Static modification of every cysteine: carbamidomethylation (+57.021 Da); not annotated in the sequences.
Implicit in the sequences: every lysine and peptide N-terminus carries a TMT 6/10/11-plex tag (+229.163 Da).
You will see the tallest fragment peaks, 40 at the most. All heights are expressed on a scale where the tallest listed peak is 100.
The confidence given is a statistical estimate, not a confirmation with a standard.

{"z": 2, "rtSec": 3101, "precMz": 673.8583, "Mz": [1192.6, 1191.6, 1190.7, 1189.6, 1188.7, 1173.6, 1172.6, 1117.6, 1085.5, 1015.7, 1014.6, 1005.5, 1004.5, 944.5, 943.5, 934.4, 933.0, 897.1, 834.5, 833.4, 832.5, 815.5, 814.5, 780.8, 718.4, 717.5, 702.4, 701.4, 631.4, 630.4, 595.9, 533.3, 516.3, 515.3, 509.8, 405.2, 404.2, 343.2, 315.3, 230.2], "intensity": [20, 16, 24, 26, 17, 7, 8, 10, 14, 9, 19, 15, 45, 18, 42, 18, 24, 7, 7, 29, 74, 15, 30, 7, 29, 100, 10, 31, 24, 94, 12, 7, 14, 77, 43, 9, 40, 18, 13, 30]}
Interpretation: IGDDALEAASR (prob. 99%)
Mods: only the fixed ones
Molecular formula: C53[13C]4H96N15[15N]O21
Calculated mass: 1345.7040 Da
Error: -1.5 ppm
Intensity explained: 74%
Protein: Clp R domain-containing protein (PCAL00307_LOCUS1198, A0A7S3ZK17)
Location: 368-378
Taxon: Pelagomonas calceolata
Neutral mass: 1345.702 Da
Order not shown by the fragments: G2-D3
Matched peaks:
* 717.5 = y7
* 630.4 = b4
* 515.3 = b3
* 832.5 = y8
* 1004.5 = y10
* 943.5 = b7
* 404.2 = y4
* 701.4 = b5
* 814.5 = b6
* 718.4 = y7+i
* 833.4 = y8+i
* 631.4 = b4+i
* 1014.6 = b8
* 343.2 = b1
* 944.5 = b7+i
* 815.5 = b6+i
* 1005.5 = y10+i
* 1085.5 = b9
* 315.3 = a1
* 702.4 = b5+i
* 405.2 = y4+i
* 1015.7 = b8+i
* 1172.6 = b10
* 1173.6 = b10+i
* 533.3 = y5

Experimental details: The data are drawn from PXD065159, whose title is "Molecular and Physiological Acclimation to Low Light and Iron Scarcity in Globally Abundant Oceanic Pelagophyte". The sample is from Pelagomonas calceolata. Cell pellets lysed, proteins reduced, alkylated, trypsin digested, C18 desalted, TMT10plex labelled with pooled reference channels, five sets fractionated by high-pH C18 and analysed on an LTQ Orbitrap Velos. Sample details: strain: CCMP1756; material: cells; medium: Aquil synthetic seawater; mixed conditions: iron replete, deplete and resupply at high and low light, day and night, plus pooled reference; fraction: 10. Digestion of the proteins employed trypsin. MS/MS on LTQ Orbitrap Velos, fragmentation by CID. Fragment m/z values are accurate only to about 0.5.